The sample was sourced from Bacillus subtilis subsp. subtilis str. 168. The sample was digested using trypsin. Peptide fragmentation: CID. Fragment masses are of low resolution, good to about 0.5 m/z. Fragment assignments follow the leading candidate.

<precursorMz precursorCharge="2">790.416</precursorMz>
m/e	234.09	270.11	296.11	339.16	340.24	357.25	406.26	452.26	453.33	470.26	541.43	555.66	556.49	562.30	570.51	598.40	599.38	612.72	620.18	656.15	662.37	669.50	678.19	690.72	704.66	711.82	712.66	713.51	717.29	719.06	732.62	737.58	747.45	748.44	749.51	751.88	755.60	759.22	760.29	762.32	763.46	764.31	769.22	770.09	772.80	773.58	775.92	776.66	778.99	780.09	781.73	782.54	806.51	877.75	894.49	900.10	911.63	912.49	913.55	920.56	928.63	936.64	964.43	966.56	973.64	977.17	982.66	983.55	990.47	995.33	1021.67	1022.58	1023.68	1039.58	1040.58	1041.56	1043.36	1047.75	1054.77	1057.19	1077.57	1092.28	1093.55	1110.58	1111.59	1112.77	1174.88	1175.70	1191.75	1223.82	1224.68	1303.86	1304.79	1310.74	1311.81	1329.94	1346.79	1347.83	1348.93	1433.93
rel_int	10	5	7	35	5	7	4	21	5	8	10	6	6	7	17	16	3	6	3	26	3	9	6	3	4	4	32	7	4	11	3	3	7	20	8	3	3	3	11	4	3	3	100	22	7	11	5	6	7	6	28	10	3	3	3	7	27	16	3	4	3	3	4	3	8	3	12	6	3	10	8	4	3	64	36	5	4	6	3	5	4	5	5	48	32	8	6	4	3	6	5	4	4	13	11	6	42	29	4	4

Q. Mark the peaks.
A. 234.09 y_2, 406.26 y_4, 562.30 y_5, 748.44 y_6, 911.63 y_7, 982.66 y_8, 1039.58 y_9, 1110.58 y_10, 1310.74 y_12, 656.15 y_12^2+, 712.66 y_13^2+, 357.25 b_3, 541.43 b_5, 598.40 b_6, 669.50 b_7, 1346.79 b_12, 1433.93 b_13, 894.49 y_7-NH3, 1021.67 y_9-H2O, 1093.55 y_10-NH3, 339.16 b_3-H2O, 452.26 b_4-H2O, 570.51 a_6, 781.73 parent-H2O^2+, 453.33 b_4-H2O isotope, 599.38 b_6 isotope, 749.51 y_6 isotope, 912.49 y_7 isotope, 983.55 y_8 isotope, 1040.58 y_9 isotope, 1111.59 y_10 isotope, 1311.81 y_12 isotope, 1347.83 b_12 isotope

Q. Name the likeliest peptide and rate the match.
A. (carb)-LLSLAGAYWRGDSK
Reliability: probable
Competing matches: none close

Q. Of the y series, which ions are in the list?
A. y2, y4, y5, y6, y7, y8, y9, y10, y12 and y13.

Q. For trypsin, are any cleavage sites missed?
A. Missed cleavage count: 1; located after R10.

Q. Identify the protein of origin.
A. Threonine--tRNA ligase 1 (thrS, P18255), residues 200 to 213.